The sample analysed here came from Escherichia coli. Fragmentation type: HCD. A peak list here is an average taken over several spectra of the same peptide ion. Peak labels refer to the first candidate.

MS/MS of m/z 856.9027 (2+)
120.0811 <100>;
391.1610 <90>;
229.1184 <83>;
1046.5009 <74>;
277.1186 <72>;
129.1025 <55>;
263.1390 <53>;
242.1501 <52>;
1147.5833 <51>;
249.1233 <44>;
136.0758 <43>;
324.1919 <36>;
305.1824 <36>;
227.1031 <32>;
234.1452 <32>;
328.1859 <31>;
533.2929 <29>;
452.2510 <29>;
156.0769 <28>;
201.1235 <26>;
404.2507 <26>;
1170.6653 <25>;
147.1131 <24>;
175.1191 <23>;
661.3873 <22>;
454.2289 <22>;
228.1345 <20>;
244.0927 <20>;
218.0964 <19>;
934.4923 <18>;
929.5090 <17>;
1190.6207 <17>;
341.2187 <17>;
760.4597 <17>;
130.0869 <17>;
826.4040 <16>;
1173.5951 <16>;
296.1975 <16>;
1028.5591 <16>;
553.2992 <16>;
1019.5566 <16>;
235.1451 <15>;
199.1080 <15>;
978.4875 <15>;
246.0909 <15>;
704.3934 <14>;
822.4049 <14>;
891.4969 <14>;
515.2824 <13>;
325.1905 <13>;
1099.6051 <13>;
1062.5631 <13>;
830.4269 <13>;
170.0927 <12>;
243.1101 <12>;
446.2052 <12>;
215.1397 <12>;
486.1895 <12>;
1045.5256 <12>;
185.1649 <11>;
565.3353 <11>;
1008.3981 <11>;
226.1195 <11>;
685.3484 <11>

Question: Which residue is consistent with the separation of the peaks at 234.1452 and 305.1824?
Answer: Subtraction gives 71.0372, which matches the residue mass of alanine (A) (71.0371).

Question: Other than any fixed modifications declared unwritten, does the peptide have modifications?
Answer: Yep: carboxylation on M4.

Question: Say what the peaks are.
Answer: 147.1131 y1, 234.1452 y2, 305.1824 y3, 404.2507 y4, 533.2929 y5, 661.3873 y6, 760.4597 y7, 891.4969 y8, 1019.5566 y9, 277.1186 b2, 391.1610 b3, 129.1025 y1-H2O, 130.0869 y1-NH3, 515.2824 y5-H2O, 249.1233 a2, 120.0811 imm. F

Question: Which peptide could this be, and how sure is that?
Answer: FENM(co2)GAQMVKEVASK
Conf.: 0.99
Could also be: nothing close

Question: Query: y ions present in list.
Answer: y1, y2, y3, y4, y5, y6, y7, y8 and y9.

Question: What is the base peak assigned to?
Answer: That's imm. F at m/z 120.0811, in other words the immonium ion of phenylalanine.